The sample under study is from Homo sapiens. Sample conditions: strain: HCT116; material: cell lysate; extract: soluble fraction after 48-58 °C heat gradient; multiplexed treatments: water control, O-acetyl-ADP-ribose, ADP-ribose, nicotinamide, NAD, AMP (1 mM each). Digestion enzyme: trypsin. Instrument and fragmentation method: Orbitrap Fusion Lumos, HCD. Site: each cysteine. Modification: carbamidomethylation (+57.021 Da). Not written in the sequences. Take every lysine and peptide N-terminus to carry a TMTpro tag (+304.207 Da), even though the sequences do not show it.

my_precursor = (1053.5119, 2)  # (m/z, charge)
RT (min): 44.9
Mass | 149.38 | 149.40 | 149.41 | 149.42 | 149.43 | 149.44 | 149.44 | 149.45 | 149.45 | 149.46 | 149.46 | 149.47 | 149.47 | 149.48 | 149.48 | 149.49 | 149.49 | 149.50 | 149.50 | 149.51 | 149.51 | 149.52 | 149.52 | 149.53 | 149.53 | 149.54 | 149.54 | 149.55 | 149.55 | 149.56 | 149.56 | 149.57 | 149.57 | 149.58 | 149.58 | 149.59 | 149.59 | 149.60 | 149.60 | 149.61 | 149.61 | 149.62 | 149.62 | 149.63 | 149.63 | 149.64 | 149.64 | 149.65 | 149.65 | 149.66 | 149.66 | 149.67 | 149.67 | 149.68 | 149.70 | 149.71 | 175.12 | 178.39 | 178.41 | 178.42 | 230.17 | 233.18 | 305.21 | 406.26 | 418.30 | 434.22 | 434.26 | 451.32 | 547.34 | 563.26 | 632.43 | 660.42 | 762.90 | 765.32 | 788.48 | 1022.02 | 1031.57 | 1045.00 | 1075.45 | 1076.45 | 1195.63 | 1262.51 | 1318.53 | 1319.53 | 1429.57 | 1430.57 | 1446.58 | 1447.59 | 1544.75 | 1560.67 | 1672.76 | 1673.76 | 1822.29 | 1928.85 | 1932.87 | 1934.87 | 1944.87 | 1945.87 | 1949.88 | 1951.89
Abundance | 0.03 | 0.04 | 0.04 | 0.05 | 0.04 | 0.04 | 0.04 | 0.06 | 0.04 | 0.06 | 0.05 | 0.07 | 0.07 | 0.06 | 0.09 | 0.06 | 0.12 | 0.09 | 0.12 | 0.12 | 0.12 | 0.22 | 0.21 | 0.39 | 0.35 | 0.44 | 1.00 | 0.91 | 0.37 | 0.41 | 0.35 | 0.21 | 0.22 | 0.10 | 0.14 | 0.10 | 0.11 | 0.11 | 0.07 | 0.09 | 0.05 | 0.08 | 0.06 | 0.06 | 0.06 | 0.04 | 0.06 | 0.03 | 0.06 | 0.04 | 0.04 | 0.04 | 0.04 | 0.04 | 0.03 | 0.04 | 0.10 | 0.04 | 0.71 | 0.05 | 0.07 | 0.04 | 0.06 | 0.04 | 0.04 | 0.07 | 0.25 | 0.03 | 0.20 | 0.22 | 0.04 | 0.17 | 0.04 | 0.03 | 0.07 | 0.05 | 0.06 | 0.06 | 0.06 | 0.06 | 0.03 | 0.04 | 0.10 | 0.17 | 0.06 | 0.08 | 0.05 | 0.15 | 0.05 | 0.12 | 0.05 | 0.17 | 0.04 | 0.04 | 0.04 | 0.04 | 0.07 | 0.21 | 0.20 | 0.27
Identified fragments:
  175.12 y1+ +R
  434.22 y3+ +QM
  563.26 y4+ +E
  765.32 y6+ +SD
  1075.45 y8+ +YF
  1318.53 y11+ +GGE
  1446.58 y12+ +Q
  1672.76 y14+ +LI
  434.26 b1+ +E
  547.34 b2+ +L
  660.42 b3+ +I
  788.48 b4+ +Q
  1031.57 b7+ +GGE
  1429.57 y12-NH3+
  406.26 a1+
  632.43 a3+
  1045.00 precursor-NH3++
  305.21 cleaved tag
  1076.45 y8+ isotope
  1430.57 y12-NH3+ isotope
Top candidate: ELIQGGEYFSDEQMR (fairly high)
Formula: C85[13C]7H141N21[15N]2O31S | Calculated monoisotopic mass: 2105.0060 Da | Mass error: +1.5 ppm | Protein match: Coiled-coil domain-containing protein 97 (CCDC97, Q96F63) | Observed mass: 2105.009 Da | Residues the ladder does not order: G5-E7, Y8-F9, S10-D11, Q13-M14